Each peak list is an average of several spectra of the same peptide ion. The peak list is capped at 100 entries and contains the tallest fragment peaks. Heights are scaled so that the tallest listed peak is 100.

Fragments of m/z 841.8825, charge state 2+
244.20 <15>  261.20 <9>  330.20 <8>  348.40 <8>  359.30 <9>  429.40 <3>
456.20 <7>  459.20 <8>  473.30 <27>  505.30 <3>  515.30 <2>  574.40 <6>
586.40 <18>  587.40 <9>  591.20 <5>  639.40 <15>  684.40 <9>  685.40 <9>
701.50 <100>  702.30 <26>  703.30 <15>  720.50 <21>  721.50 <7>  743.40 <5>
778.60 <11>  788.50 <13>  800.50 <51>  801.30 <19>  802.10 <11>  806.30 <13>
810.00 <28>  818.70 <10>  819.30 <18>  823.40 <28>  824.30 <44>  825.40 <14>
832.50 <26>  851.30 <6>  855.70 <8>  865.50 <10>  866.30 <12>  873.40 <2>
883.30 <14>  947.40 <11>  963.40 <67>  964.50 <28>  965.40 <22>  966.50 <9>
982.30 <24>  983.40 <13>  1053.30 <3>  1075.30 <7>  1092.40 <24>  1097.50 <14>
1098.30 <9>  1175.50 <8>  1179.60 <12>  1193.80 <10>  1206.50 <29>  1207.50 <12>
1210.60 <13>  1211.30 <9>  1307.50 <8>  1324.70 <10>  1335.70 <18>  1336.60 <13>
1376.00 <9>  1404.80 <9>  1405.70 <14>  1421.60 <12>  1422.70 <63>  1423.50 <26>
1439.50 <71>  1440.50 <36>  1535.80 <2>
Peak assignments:
244.20: y2
359.30: y3
473.30: y4
586.40: y5
701.50: y6
800.50: y7
963.40: y8
1092.40: y9
1206.50: y10
1335.70: y11
1422.70: y12
1535.80: y13
261.20: b2
348.40: b3
591.20: b5
720.50: b6
883.30: b7
982.30: b8
1097.50: b9
1210.60: b10
1324.70: b11
1439.50: b12
456.20: y4-17
684.40: y6-17
1405.70: y12-17
330.20: b3-18
459.20: b4-18
574.40: b5-17
865.50: b7-18
866.30: b7-17
1307.50: b11-17
1421.60: b12-18
587.40: y5+i
721.50: b6+i
983.40: b8+i
1098.30: b9+i
1207.50: y10+i
1336.60: y11+i
1423.50: y12+i
1440.50: b12+i
Peptide: M(ox)LSENEYVDINDPK
Match probability: 0.99
Also possible: none found
Modifications: oxidation on M1; Molecular formula: C71H111N17O28S; Calculated monoisotopic mass: 1681.7505 Da; Cleavages seen: 12 of 13; Protein match: ADP-ribosylation factor guanine nucleotide-exchange factor sec72 (sec72, Q9P7V5); Location: 729-742; Species: Schizosaccharomyces pombe

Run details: Organism: Schizosaccharomyces pombe. Fragmentation mode: CID. Fragment m/z values are accurate only to about 0.5.